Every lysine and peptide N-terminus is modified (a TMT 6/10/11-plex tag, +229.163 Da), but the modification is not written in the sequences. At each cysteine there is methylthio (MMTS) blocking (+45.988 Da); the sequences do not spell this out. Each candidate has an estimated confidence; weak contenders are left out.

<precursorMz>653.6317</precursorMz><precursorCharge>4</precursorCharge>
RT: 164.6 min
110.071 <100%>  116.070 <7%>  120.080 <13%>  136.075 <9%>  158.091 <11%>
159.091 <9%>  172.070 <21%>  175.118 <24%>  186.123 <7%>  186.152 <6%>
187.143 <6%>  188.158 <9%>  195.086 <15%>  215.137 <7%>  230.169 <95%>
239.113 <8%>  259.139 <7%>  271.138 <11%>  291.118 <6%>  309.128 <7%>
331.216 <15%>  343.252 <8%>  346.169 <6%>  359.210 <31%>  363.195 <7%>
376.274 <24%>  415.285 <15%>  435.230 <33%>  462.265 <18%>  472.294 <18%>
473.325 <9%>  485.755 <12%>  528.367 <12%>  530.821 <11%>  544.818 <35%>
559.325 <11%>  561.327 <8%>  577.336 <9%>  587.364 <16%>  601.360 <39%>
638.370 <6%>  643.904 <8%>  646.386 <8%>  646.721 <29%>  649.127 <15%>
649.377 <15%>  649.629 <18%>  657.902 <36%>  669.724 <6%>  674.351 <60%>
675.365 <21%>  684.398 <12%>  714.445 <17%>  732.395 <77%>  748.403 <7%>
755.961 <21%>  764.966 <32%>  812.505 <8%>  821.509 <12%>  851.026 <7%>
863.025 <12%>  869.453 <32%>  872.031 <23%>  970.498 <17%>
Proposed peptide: ELSDGKLILTLTHGNVVSTR - 0.99
PTMs: only the fixed ones; Calculated mass: 2610.5110 Da; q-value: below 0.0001; Protein's organism: Rattus norvegicus; Precursor neutral mass: 2610.498 Da
Assigned peaks: immonium H at 110.07; y1-NH3 at 158.09; GN internal at 172.07; y1 at 175.12; LT-CO internal at 187.14; HG internal at 195.09; LT internal at 215.14; intact tag at 230.17; TH internal at 239.11; y2-NH3 at 259.14; GNV internal at 271.14; HGN internal at 309.13; a1 at 331.22; y3-NH3 at 346.17; b1 at 359.21; y3 at 363.20; GK internal at 415.29; y8++ at 435.23; y4 at 462.27; b2 at 472.29; y9++ at 485.76; GKL internal at 528.37; b6++ at 544.82; b3 at 559.33; y5 at 561.33; b7++ at 601.36; b14+++ at 646.39; y16+++ at 646.72; precursor-H2O++++ at 649.13; precursor-NH3++++ at 649.38; precursor-NH3++++ iso1 at 649.63; b8++ at 657.90; b4 at 674.35; b15+++ at 684.40; b9++ at 714.45; y7 at 732.40; b10-H2O++ at 755.96; b10++ at 764.97; b11-H2O++ at 812.51; b11++ at 821.51; b12-H2O++ at 863.03; y8 at 869.45; b12++ at 872.03; y9 at 970.50

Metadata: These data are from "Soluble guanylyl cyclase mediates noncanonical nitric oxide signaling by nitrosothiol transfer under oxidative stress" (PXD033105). Species in the dataset: Mus musculus and Rattus norvegicus. The digest was prepared with trypsin. Spectrometer: Q Exactive HF.